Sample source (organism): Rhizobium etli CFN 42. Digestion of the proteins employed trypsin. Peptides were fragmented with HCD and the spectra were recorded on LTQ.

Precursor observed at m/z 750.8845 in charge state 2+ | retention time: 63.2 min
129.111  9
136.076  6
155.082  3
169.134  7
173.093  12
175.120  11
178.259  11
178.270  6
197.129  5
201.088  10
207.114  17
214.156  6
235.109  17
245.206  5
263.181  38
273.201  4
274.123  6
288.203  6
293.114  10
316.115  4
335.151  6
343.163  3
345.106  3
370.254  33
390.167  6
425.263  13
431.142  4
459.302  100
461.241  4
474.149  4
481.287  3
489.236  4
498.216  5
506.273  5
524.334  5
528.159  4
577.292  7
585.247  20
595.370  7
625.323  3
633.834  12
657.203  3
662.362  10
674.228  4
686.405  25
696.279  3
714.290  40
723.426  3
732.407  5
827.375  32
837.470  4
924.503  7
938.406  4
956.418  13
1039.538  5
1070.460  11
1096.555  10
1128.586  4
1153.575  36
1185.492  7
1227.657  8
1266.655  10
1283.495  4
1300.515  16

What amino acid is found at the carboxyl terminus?
That is arginine (R).

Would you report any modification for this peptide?
No, nothing to report.

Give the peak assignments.
y1: 175.12
y2: 288.20
y3: 425.26
y4: 524.33
y5: 595.37
y6: 723.43
y7: 837.47
y8: 924.50
y9: 1039.54
y10: 1096.56
y11: 1153.58
y11^2: 577.29
y12: 1266.66
y12^2: 633.83
b2: 235.11
y12-17^2: 625.32
a2: 207.11
int. LGGD: 343.16
imm. Y: 136.08

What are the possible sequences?
1. AYLGGDSNQAVHIR, probability 0.99
Likely also present: AEDDNEIESYC[+57.0215]R/2 at m/z 750.80, with b2 201.09, b3 316.12, y2 335.15, b4 431.14, y3 498.22, y4 585.25, b6 674.23, y5 714.29, y6 827.38, y7 956.42, y8 1070.46, y9 1185.49, y10 1300.52